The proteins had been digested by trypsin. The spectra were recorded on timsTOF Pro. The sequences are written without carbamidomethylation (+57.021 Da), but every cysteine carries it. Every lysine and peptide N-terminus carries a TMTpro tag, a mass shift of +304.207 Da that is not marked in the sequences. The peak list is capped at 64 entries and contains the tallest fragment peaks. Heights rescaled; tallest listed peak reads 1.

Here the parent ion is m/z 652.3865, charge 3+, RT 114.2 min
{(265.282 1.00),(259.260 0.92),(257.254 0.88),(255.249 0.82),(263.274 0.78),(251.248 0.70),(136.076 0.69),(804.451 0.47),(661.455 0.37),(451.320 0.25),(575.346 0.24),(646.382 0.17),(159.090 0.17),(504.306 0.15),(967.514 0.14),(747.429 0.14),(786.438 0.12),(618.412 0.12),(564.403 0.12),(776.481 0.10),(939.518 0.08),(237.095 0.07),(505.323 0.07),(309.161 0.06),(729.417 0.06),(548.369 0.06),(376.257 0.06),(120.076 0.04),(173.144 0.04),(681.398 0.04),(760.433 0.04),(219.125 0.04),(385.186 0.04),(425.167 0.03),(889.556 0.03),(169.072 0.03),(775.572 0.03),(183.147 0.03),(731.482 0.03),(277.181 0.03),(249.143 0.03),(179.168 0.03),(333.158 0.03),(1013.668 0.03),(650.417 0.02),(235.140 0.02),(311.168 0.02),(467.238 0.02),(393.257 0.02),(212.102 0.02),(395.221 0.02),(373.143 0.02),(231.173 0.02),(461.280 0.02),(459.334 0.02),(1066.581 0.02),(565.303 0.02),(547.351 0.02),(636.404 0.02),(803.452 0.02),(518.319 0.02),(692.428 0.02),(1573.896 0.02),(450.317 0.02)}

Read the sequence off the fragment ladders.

Converting the precursor at m/z 652.3865 (3+) to neutral mass gives 1954.138 Da.

Starting from water plus a proton (19.018), the y series reads from the C-terminus:
y1 451.320: +432.302 = K(+304.21)
y2 564.403: +113.083 = L/I
y3 661.455: +97.052 = P
y4 776.481: +115.026 = D
Interval from the last y ion to the full peptide (MH+): 1178.66 = a gap of unknown composition

Here is the b series, read from the N-terminus and starting from a proton (1.007):
b2 504.306: +503.299 = a gap (could be A + Q, after taking off the terminal +304.21, in either order)
b3 575.346: +71.040 = A
b4 646.382: +71.036 = A
b5 747.429: +101.047 = T
b6 804.451: +57.022 = G
b7 967.514: +163.063 = Y
b8 1066.581: +99.067 = V

The complement of y 776.481 lies 113.09 from b 1066.581: L/I

Putting the steps together: {503.299}AATGYVLDPLK. This is not a full sequence. Leu and Ile weigh the same, so both are written L.

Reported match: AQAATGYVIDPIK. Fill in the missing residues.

503.299 Da is (tmtpro)-AQ, whose residues add up to 503.303.
The whole peptide comes to 1954.138 Da, against 1954.138 measured.

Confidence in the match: confident, 99%
Assignments: y1 451.320, y2 564.403, y3 661.455, y4 776.481, b2 504.306, b3 575.346, b4 646.382, b5 747.429, b6 804.451, b7 967.514, b8 1066.581, b5-H2O 729.417, b6-H2O 786.438, a3 547.351, a7 939.518, imm(Y) 136.076